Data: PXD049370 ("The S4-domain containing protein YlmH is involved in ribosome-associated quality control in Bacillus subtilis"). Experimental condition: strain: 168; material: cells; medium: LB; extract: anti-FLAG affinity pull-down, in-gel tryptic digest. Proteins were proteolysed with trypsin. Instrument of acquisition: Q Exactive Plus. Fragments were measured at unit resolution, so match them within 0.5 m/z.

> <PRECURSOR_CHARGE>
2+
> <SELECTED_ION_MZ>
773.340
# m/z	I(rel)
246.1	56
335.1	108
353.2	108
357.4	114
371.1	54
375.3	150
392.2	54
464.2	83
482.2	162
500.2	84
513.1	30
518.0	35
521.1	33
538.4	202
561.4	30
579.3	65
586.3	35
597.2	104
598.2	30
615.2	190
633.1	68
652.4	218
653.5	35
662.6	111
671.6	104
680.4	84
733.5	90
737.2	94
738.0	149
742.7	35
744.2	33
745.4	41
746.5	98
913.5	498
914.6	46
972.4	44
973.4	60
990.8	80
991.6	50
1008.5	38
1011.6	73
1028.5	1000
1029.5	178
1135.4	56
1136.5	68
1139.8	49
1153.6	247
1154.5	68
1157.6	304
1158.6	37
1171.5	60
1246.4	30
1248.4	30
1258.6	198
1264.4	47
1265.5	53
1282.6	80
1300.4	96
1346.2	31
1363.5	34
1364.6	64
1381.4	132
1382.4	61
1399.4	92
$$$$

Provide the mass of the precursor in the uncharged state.
1544.665 Da, which is the difference m/z − 1.00728 multiplied by 2.

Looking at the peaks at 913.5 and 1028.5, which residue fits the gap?
That is a gap of 115.0, so it matches aspartate (D) (residue mass 115.0).

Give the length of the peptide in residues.
13 residues.

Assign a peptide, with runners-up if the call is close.
EGTTEDFNNYEVK
Match confidence: confident, 99%
Other possibilities: none close

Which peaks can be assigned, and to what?
246.1 y2, 371.1 b4-H2O, 375.3 y3, 500.2 b5-H2O, 538.4 y4, 579.3 y9++, 615.2 b6-H2O, 633.1 b6, 652.4 y5, 653.5 y5 isotope, 671.6 y11-H2O++, 680.4 y11++, 913.5 y7, 914.6 y7 isotope, 1008.5 b9, 1028.5 y8, 1029.5 y8 isotope, 1153.6 b10-H2O, 1157.6 y9, 1158.6 y9 isotope, 1171.5 b10, 1258.6 y10, 1282.6 b11-H2O, 1300.4 b11

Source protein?
Uncharacterized membrane protein YvbJ (yvbJ, O32247), residues 543 to 555.

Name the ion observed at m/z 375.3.
m/z 375.3 is due to y3, that is, the last 3 residues (EVK), charge 1+.

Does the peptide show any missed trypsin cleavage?
No missed cleavages.